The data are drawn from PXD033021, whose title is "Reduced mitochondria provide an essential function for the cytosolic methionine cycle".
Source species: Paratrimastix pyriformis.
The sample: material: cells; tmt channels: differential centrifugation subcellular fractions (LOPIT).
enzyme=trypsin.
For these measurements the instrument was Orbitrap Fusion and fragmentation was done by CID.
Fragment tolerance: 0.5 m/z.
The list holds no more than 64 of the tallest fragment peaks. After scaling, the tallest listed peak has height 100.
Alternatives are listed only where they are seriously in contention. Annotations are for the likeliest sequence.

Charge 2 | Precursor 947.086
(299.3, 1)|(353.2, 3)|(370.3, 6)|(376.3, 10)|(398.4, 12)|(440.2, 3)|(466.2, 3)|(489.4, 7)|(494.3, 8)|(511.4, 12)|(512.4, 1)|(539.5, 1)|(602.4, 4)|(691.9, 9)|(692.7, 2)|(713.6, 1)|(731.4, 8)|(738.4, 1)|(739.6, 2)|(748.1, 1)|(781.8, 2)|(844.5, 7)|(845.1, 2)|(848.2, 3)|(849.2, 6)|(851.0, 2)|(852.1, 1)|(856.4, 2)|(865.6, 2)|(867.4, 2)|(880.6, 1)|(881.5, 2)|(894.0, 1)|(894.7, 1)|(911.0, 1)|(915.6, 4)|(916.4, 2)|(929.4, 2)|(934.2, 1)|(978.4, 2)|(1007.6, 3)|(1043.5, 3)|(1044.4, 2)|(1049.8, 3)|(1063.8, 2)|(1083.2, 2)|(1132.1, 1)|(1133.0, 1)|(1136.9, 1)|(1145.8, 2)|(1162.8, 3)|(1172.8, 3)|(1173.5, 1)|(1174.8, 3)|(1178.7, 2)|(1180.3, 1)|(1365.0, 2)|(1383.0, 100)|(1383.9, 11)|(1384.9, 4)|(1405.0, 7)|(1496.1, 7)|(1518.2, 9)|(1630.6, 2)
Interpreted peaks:
- y1 +K[TMT6plex], 376.3
- y2 +L, 489.4
- y3 +L, 602.4
- y4 +E, 731.4
- y5 +I, 844.5
- y6 +A, 915.6
- y8 +EQ, 1172.8
- y10 +PL, 1383.0
- y10^2+, 691.9
- y11 +I, 1496.1
- b4, 398.4
- b5 +I, 511.4
- b10, 1049.8
- b11 +I, 1162.8
- b13 +EL, 1405.0
- b14 +L, 1518.2
- y11-H2O^2+, 739.6
- b5-NH3, 494.3
- a4, 370.3
- b5 isotope, 512.4
- y10 isotope, 1383.9
Peptide: LANVIPLEQAIELLK[TMT6plex] [very high]
Theoretical neutral mass: 1892.1549 Da
Matched intensity: 73%
Bond coverage: 9 of 14
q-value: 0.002
Measured neutral mass: 1892.157 Da
Order not fixed by the main ion series: L1-V4, P6-L7, E8-Q9